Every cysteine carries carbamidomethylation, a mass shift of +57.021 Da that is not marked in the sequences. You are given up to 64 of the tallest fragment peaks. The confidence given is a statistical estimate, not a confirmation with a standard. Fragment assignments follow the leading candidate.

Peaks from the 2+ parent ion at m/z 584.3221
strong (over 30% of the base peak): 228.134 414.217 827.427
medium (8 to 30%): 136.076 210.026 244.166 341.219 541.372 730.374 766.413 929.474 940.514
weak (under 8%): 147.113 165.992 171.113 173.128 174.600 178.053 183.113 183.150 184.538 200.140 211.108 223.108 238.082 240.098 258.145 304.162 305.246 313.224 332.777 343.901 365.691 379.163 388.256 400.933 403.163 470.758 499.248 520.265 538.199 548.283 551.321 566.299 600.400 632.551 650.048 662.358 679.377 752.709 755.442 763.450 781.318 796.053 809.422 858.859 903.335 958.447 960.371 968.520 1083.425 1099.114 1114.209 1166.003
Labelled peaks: {"y(7)": 827.43, "y(7)++": 414.22, "b(2)": 228.13, "y(6)": 730.37, "b(3)": 341.22, "y(8)": 940.51, "b(2)-NH3": 211.11, "y(6)++": 365.69, "y(7)-H2O": 809.42, "a(2)": 200.14, "y(8)++": 470.76, "a(3)": 313.22, "y(2)": 304.16}
ID: LNIPPLSEER (high)
Elemental formula: C51H86N14O17 | Monoisotopic mass: 1166.6295 Da | Protein match: Ribosome-recycling factor (frr, Q3ZZC4) | Location: 100-109 | Protein's organism: Dehalococcoides mccartyi | Measured neutral mass: 1166.630 Da | Residues the ladder does not order: L1-N2, P5-E8, E9-R10

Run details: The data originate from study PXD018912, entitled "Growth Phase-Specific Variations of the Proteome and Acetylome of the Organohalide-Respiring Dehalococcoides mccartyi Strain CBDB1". Sample from Dehalococcoides mccartyi CBDB1. Conditions of this sample: strain: CBDB1; material: cells; medium: carbonate-buffered synthetic medium with acetate, hydrogen and 1,2,3-trichlorobenzene. Peptides were generated by digestion with trypsin.